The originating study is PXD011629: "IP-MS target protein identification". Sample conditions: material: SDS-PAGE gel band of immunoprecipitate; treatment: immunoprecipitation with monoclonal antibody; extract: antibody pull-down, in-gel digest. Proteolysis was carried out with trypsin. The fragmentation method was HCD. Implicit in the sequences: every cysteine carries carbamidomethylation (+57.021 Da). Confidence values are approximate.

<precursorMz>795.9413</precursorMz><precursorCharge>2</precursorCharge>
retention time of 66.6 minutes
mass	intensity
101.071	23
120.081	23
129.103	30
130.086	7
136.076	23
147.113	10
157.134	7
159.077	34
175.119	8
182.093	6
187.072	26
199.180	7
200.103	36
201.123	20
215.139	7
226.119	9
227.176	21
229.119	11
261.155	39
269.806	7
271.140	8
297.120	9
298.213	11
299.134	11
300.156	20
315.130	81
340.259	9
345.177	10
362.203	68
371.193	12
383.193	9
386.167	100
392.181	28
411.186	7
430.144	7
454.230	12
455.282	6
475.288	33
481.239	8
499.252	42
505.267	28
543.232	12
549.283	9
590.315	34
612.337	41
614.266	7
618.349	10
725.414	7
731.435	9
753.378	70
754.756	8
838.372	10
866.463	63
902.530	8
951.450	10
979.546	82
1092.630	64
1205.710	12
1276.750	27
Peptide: DAQALLLLYDITNK
ID confidence: 0.99
Mods: none; Calculated monoisotopic mass: 1589.8665 Da; Matched intensity: 83%; From protein: Ras-related protein Rab-37 (RAB37, Q96AX2); Position in protein: 102-115; Taxon: Homo sapiens; Precursor neutral mass: 1589.868 Da; Residues the ladder does not order: D1-A2
Assigned peaks: b(4) 386.167, y(8) 979.546, b(3) 315.130, y(6) 753.378, y(3) 362.203, y(9) 1092.630, y(7) 866.463, b(5) 499.252, b(6) 612.337, y(2) 261.155, int. AQ 200.103, y(5) 590.315, a(2) 159.077, y(4) 475.288, y(1)-H2O 129.103, int. LYD 392.181, int. LLYD 505.267, y(11) 1276.750, b(2) 187.072, Imm-Q 101.071, Imm-Y 136.076, int. LL 227.176, int. DI-CO 201.123, y(10) 1205.710, int. ALL 298.213, int. DI 229.119, y(3)-NH3 345.177, y(1) 147.113, b(3)-H2O 297.120, int. LLL 340.259, int. AQA 271.140, b(5)-H2O 481.239, b(7) 725.414, int. LL-CO 199.180, y(1)-NH3 130.086, int. IT 215.139